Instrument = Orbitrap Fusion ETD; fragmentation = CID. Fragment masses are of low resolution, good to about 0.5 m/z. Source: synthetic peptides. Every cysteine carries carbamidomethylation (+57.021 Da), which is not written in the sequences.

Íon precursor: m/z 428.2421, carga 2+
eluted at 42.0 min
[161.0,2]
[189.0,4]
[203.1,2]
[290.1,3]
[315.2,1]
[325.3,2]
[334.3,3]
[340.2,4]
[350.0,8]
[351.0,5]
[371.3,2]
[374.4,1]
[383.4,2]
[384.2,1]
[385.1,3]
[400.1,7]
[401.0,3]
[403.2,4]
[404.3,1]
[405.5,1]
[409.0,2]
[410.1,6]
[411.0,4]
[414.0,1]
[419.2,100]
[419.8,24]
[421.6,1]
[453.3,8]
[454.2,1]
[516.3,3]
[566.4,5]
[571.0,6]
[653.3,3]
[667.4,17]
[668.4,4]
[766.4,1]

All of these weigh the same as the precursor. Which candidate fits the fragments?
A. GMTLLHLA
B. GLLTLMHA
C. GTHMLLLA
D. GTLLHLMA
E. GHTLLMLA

The answer is A. Tally of matched b and y ions: 14 for A, 4 for B, 5 for C, 5 for D and 7 for E.

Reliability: 99%
Peak identities: 189.0 b2; 203.1 y2; 290.1 b3; 334.3 y6(2+); 340.2 y3; 385.1 b4-H2O; 403.2 b4; 404.3 b4 13C; 419.2 precursor-H2O(2+); 453.3 y4; 454.2 y4 13C; 516.3 b5; 566.4 y5; 653.3 b6; 667.4 y6; 668.4 y6 13C; 766.4 b7